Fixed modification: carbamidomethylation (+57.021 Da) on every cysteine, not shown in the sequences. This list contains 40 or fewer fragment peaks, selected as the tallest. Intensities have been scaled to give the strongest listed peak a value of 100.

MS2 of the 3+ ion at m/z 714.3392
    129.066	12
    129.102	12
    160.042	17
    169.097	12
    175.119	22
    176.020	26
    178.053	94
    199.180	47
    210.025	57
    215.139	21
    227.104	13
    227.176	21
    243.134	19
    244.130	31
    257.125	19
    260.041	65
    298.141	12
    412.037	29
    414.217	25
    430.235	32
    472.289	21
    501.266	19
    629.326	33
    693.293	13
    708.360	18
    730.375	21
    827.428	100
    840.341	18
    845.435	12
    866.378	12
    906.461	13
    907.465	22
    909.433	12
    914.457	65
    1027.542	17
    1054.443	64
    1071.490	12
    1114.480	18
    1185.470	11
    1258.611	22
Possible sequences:
- AGQPEAGDGTTEISPTGAAGPEK | very likely
Modified residues: none
Matched intensity: 36%
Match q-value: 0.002
Source protein: Ribosome biogenesis protein NOP53 (Nop53, Q8BK35)
Protein positions: 316-338
Fragment assignments:
* 129.066 = b2
* 129.102 = y1-H2O
* 257.125 = b3
* 298.141 = internal-PEA
* 414.217 = y9++
* 430.235 = y4
* 501.266 = y5
* 629.326 = y7
* 708.360 = y15++
* 730.375 = y8
* 827.428 = y9
* 914.457 = y10
* 1027.542 = y11
* 1114.480 = b12

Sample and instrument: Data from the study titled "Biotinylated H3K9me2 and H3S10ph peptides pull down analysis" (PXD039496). The biological source of the sample is Mus musculus. Sample details: strain: EGFP-SSC cell line; material: spermatogonial stem cell lysate; time: 48 h differentiation co-culture; extract: biotin-streptavidin peptide pull-down, on-bead digest. Cleaved with trypsin. These spectra were measured on Orbitrap Fusion Lumos. Fragment m/z values are singly charged equivalents where a charge could be assigned, and as recorded otherwise.